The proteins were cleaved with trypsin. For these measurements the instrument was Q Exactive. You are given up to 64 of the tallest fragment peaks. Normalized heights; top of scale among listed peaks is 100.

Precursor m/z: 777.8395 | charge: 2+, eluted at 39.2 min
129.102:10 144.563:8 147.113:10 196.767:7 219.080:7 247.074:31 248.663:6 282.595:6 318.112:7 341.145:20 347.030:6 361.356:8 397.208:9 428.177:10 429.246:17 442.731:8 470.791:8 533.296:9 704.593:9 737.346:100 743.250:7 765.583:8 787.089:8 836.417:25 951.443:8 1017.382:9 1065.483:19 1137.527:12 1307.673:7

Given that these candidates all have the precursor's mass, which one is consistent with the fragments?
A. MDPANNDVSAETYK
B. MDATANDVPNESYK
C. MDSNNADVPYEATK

B, peptide MDATANDVPNESYK. Counting the matched b and y ions gives 2 for A, 8 for B and 2 for C.

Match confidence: very strong, 99%
Peak identities:
129.102 y1-H2O
147.113 y1
219.080 a2
247.074 b2
318.112 b3
341.145 PNE internal
397.208 y3
428.177 PNES internal
737.346 y6
836.417 y7
951.443 y8
1065.483 y9